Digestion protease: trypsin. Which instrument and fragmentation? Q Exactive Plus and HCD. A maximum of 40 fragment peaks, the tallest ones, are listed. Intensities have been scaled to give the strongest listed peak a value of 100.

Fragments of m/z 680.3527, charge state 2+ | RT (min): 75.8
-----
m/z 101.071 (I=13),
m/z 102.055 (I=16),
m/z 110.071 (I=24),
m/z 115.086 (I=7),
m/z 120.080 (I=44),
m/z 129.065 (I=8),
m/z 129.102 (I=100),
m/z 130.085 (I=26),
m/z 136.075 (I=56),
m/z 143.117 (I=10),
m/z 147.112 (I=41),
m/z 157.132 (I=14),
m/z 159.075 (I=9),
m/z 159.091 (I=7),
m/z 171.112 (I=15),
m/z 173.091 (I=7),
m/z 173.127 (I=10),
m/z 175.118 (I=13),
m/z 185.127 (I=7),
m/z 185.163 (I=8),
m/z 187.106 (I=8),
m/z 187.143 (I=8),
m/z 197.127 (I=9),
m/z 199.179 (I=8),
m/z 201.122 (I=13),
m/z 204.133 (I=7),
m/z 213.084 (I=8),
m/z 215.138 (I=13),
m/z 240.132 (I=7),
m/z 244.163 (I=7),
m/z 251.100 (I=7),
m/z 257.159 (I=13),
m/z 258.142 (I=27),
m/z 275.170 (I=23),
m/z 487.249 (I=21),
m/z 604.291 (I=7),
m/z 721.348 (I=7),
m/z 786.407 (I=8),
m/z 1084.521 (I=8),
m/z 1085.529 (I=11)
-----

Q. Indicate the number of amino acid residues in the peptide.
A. Length: 11 residues.

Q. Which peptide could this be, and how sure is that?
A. KFYSLFSPN(deam)QK (0.99)

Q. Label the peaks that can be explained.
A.
y1-H2O	129.102
imm(Y)	136.075
imm(F)	120.080
y1	147.112
y2-NH3	258.142
y1-NH3	130.085
y2	275.170
y4	487.249
imm(Q)	101.071
int(SL)	201.122
y2-H2O	257.159
b9	1085.529
int(SL-CO)	173.127
int(PN(deam))	213.084
y9	1084.521
b6	786.407
y6	721.348
int(YS)	251.100

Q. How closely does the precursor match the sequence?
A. +2.8 ppm, based on a calculated m/z of 680.3508.

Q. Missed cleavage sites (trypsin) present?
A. Yes; the enzyme missed 1, after K1.

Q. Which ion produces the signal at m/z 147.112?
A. m/z 147.112 is identified as y1, representing the last residue (K), charge 1+.

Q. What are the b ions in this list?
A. b6 and b9.